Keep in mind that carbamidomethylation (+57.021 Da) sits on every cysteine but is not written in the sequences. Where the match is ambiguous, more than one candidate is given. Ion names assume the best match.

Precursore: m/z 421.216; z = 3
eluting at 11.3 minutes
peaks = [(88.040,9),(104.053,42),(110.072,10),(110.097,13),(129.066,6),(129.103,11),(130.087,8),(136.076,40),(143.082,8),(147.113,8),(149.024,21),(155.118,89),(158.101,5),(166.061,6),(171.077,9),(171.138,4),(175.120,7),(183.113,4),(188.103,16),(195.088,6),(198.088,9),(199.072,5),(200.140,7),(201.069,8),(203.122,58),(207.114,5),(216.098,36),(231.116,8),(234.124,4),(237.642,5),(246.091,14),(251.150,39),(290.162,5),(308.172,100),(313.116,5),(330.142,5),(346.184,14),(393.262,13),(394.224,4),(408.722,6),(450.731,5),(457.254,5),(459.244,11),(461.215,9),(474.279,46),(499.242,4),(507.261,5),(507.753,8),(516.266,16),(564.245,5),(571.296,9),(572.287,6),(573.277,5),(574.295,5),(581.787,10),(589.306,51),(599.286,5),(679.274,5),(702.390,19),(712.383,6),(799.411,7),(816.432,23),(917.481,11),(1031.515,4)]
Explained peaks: 147.113 y1 +K, 474.279 y4 +GNR, 237.642 y4++, 589.306 y5 +D, 702.390 y6 +I, 816.432 y7 +N, 408.722 y7++, 917.481 y8 +T, 459.244 y8++, 1031.515 y9 +N, 516.266 y9++, 581.787 y10++ +M, 231.116 b2 +VM, 129.103 y1-H2O, 130.087 y1-NH3, 457.254 y4-NH3, 571.296 y5-H2O, 799.411 y7-NH3, 450.731 y8-NH3++, 507.261 y9-H2O++, 507.753 y9-NH3++, 573.277 y10-NH3++, 203.122 a2, 330.142 internal-NTN, 88.040 imm D, 104.053 imm M
Best candidate: VMNTNIDGNRK (99%)
Mods: none
Chemical formula: C50H88N18O18S
Monoisotopic mass: 1260.6245 Da
Explained intensity: 42%
Measured neutral mass: 1260.626 Da
Order not fixed by the main ion series: G8-R10

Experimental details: The protease used was trypsin. Ions fragmented via HCD.